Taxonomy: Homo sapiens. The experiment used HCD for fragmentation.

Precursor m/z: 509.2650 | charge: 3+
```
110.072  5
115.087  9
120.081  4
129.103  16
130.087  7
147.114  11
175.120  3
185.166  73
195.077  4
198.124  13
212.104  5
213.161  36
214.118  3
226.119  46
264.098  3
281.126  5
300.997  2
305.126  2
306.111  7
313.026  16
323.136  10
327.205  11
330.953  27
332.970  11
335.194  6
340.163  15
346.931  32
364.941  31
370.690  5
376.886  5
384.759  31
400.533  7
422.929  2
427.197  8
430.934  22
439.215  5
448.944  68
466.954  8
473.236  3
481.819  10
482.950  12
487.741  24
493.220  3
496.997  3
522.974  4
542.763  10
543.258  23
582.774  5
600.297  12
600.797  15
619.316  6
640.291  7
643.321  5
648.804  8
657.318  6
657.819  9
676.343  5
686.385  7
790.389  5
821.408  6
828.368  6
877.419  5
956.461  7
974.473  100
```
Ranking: {"LVNPQPSNGHFSTK": "99%"}
PTMs: none
Theoretical neutral mass: 1524.7685 Da
Backbone bonds with an ion: 8 of 13
Protein: Leucine--tRNA ligase, cytoplasmic (LARS1, Q9P2J5)
Taxon: Homo sapiens
Neutral mass: 1524.773 Da
Peak identities: 110.072 is imm. H, 120.081 is imm. F, 129.103 is y1-18, 130.087 is y1-17, 147.114 is y1, 185.166 is a2, 198.124 is int. PQ-28, 212.104 is int. NP, 213.161 is b2, 214.118 is int. VN, 226.119 is int. PQ, 327.205 is b3, 335.194 is y3, 340.163 is int. NPQ, 400.533 is y11^3+, 427.197 is int. QPSN, 439.215 is y8^2+, 487.741 is y9^2+, 493.220 is int. PSNGH, 542.763 is y10-18^2+, 543.258 is y10-17^2+, 600.297 is y11^2+, 600.797 is y11^2+ 13C, 640.291 is int. PSNGHF, 648.804 is y12-17^2+, 657.318 is y12^2+, 657.819 is y12^2+ 13C, 676.343 is y6, 790.389 is y7, 877.419 is y8, 956.461 is y9-18, 974.473 is y9